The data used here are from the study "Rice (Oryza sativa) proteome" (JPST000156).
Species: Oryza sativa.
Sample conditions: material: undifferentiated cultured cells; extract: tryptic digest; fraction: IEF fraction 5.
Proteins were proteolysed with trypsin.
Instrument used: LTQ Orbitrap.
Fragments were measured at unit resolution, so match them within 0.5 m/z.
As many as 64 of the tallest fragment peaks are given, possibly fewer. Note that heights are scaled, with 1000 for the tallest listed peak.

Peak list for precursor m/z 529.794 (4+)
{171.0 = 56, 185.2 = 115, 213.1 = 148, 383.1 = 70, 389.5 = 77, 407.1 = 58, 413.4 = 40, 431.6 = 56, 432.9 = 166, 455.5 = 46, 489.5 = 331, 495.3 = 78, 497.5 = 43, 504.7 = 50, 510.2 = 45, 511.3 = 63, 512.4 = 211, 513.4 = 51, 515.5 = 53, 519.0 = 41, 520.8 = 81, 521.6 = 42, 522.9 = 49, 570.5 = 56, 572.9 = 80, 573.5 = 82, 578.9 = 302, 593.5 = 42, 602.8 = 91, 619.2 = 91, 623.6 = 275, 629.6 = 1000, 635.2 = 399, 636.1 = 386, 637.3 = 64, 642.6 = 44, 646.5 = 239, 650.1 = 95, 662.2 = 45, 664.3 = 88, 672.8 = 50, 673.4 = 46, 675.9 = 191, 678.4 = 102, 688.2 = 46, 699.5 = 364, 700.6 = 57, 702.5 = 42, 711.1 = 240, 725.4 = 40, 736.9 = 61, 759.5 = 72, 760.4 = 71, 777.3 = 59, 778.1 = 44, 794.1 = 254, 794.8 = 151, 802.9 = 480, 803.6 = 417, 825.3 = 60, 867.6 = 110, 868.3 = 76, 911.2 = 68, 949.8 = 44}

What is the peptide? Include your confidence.
VIGIEPSESNILSGGKPGPHK, very high

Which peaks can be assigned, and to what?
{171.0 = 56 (n/a), 185.2 = 115 (a(2)), 213.1 = 148 (b(2)), 383.1 = 70 (b(4)), 389.5 = 77 (n/a), 407.1 = 58 (n/a), 413.4 = 40 (n/a), 431.6 = 56 (n/a), 432.9 = 166 (y(9) 2+), 455.5 = 46 (n/a), 489.5 = 331 (y(10) 2+), 495.3 = 78 (n/a), 497.5 = 43 (n/a), 504.7 = 50 (n/a), 510.2 = 45 (n/a), 511.3 = 63 (n/a), 512.4 = 211 (b(5)), 513.4 = 51 (b(5) M+1), 515.5 = 53 (n/a), 519.0 = 41 (n/a), 520.8 = 81 (n/a), 521.6 = 42 (n/a), 522.9 = 49 (n/a), 570.5 = 56 (b(11) 2+), 572.9 = 80 (n/a), 573.5 = 82 (n/a), 578.9 = 302 (y(17) 3+), 593.5 = 42 (n/a), 602.8 = 91 (y(12) 2+), 619.2 = 91 (n/a), 623.6 = 275 (n/a), 629.6 = 1000 (n/a), 635.2 = 399 (n/a), 636.1 = 386 (n/a), 637.3 = 64 (n/a), 642.6 = 44 (n/a), 646.5 = 239 (y(13) 2+), 650.1 = 95 (n/a), 662.2 = 45 (n/a), 664.3 = 88 (n/a), 672.8 = 50 (n/a), 673.4 = 46 (n/a), 675.9 = 191 (n/a), 678.4 = 102 (b(7)-H2O), 688.2 = 46 (n/a), 699.5 = 364 (n/a), 700.6 = 57 (n/a), 702.5 = 42 (n/a), 711.1 = 240 (y(14) 2+), 725.4 = 40 (n/a), 736.9 = 61 (n/a), 759.5 = 72 (y(8)-H2O), 760.4 = 71 (n/a), 777.3 = 59 (y(8)), 778.1 = 44 (n/a), 794.1 = 254 (y(16)-H2O 2+), 794.8 = 151 (n/a), 802.9 = 480 (y(16) 2+), 803.6 = 417 (n/a), 825.3 = 60 (b(8)), 867.6 = 110 (y(17) 2+), 868.3 = 76 (n/a), 911.2 = 68 (n/a), 949.8 = 44 (n/a)}

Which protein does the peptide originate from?
Cysteine synthase (Os01g0978100, B9EX17), residues 274 to 294.

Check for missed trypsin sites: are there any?
Zero.

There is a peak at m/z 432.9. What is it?
The ion y(9) 2+ gives the peak at m/z 432.9; it corresponds to the last 9 residues (SGGKPGPHK), charge 2+.